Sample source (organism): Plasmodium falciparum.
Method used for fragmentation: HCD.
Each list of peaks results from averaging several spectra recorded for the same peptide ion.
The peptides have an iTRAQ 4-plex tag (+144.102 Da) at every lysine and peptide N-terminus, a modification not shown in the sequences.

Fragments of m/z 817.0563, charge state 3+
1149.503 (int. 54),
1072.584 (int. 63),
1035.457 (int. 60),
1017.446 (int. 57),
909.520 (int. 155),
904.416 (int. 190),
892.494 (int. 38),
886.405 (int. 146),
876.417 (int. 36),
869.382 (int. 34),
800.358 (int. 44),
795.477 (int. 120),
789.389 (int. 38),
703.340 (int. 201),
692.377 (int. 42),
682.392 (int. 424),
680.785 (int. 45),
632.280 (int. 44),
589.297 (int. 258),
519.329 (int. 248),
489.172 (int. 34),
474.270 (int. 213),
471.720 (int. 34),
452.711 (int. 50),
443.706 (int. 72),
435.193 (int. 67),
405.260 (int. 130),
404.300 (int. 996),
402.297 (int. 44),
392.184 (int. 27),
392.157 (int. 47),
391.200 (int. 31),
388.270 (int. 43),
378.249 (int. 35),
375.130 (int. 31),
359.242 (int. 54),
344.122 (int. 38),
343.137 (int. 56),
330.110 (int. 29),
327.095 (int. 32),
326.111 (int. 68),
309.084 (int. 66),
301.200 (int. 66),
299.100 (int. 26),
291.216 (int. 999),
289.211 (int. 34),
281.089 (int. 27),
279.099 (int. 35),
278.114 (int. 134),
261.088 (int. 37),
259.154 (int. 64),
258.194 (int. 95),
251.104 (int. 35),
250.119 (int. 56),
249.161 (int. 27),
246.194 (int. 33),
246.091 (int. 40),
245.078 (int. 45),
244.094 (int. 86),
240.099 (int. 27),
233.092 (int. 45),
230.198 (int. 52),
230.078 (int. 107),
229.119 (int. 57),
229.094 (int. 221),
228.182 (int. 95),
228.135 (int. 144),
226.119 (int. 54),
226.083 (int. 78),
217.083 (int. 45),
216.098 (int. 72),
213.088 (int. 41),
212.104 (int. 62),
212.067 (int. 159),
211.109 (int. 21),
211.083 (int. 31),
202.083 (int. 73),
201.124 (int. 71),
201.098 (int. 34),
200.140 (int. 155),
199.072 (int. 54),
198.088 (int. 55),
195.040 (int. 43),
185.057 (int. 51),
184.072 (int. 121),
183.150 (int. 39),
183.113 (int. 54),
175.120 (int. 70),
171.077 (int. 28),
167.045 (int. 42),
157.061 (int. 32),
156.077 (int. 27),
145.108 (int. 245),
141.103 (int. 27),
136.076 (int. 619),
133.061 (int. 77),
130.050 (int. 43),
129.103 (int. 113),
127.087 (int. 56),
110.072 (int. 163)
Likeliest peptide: LTDDNNSMNNNYNIYDIK [99%]
PTMs: only the fixed ones
Elemental formula: C98[13C]6H161N27[15N]2O37S
Theoretical neutral mass: 2448.1471 Da
Residues whose order the peaks leave open: N6-S7
Matched peaks:
m/z 136.076: Y immonium
m/z 145.108: tag ion
m/z 184.072: int NS-H2O
m/z 199.072: int TD-H2O
m/z 200.140: int NI-CO
m/z 201.098: int NN-CO
m/z 201.124: int DI-CO
m/z 202.083: int NS
m/z 217.083: int TD
m/z 228.135: int NI
m/z 229.094: int NN
m/z 229.119: int DI
m/z 230.078: int DN
m/z 230.198: a(1)
m/z 246.091: int MN
m/z 250.119: int NY-CO
m/z 251.104: int YD-CO
m/z 258.194: b(1)
m/z 278.114: int NY
m/z 279.099: int YD
m/z 291.216: y(1)
m/z 343.137: int NNN
m/z 344.122: int DNN
m/z 359.242: b(2)
m/z 391.200: int YNI
m/z 392.157: int NNY
m/z 392.184: int IYD
m/z 404.300: y(2)
m/z 474.270: b(3)
m/z 519.329: y(3)
m/z 589.297: b(4)
m/z 682.392: y(4)
m/z 703.340: b(5)
m/z 795.477: y(5)
m/z 800.358: b(6)-NH3
m/z 876.417: a(7)
m/z 886.405: b(7)-H2O
m/z 892.494: y(6)-NH3
m/z 904.416: b(7)
m/z 909.520: y(6)
m/z 1017.446: b(8)-H2O
m/z 1035.457: b(8)
m/z 1072.584: y(7)
m/z 1149.503: b(9)